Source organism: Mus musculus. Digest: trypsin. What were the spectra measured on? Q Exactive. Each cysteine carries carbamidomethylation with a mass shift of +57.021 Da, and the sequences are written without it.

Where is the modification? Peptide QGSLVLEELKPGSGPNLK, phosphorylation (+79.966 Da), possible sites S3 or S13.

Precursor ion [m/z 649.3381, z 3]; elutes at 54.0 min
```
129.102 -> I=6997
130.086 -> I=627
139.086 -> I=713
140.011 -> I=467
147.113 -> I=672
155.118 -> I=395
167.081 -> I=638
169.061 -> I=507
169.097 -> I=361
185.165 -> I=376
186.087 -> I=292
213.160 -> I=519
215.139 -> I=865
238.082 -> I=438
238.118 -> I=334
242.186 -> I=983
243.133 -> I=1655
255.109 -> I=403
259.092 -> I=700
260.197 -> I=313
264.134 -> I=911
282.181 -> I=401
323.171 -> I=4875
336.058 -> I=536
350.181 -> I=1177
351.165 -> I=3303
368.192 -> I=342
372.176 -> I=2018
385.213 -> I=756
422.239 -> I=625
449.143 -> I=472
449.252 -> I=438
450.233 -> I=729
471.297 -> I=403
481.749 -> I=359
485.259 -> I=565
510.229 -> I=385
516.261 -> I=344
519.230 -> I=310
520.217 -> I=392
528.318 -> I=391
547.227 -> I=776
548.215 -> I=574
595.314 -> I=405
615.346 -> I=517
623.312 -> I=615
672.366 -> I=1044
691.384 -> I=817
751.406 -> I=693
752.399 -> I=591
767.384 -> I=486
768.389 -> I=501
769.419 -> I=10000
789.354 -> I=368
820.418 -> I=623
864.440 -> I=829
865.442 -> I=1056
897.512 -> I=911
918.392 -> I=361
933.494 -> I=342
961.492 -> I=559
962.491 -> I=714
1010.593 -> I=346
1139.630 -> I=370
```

QGS(ph)LVLEELKPGSGPNLK, modified at S3. With the modification on S3 there is a fit to y7 at 672.366, y8 at 769.419 and y9 at 897.512; with it on S13 there is not.

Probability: 99%
Identified fragments: y1 (147.113), y2 (260.197), y4 (471.297), y5 (528.318), y6 (615.346), y7 (672.366), y8 (769.419), y8^2+ (385.213), y9 (897.512), y10 (1010.593), y11 (1139.630), y13^2+ (691.384), b2 (186.087), y1-H2O (129.102), y1-NH3 (130.086), y2-H2O (242.186), y8-H2O (751.406), y8-NH3 (752.399), b2-NH3 (169.061), b3-H3PO4 (255.109), b3-NH3 (336.058), b4-H3PO4 (368.192), b4-NH3 (449.143), b5-H2O (547.227), b5-NH3 (548.215), b7-H2O (789.354), b8-H2O (918.392), LEE internal (372.176), LEEL internal (485.259), PGSGPN internal (510.229)